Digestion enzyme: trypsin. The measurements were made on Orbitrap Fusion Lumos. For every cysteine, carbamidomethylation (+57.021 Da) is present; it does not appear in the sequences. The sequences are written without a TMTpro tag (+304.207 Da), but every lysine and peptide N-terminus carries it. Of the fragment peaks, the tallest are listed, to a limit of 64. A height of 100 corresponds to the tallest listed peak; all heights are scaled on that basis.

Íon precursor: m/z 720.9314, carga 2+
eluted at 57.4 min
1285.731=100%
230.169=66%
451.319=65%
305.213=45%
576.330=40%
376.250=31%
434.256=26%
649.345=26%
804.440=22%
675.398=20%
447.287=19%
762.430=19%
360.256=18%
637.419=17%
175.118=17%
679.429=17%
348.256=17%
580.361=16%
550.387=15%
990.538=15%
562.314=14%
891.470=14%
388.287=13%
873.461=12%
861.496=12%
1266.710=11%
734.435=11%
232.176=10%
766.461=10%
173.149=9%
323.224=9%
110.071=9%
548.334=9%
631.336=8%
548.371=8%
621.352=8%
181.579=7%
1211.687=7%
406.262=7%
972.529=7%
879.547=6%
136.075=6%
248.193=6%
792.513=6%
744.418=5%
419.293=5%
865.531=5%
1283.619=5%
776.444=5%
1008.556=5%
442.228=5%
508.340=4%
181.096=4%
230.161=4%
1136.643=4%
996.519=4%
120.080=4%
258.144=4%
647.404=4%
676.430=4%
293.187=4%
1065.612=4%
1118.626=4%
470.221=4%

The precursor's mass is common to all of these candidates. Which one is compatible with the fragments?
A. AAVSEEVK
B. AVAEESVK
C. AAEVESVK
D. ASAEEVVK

Best fit: C
The number of matched b and y ions is 9 for A, 10 for B, 13 for C and 6 for D.

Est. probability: 99%
Ions assigned: cleaved tag at 305.213 | a1 at 348.256 | b1 at 376.250 | a2 at 419.293 | b2 at 447.287 | y1 at 451.319 | a3 at 548.334 | y2 at 550.387 | b3 at 576.330 | y3 at 637.419 | a4 at 647.404 | b4 at 675.398 | y4 at 766.461 | a5 at 776.444 | b5 at 804.440 | y5 at 865.531 | b6-H2O at 873.461 | b6 at 891.470 | b7-H2O at 972.529 | b7 at 990.538 | y7 at 1065.612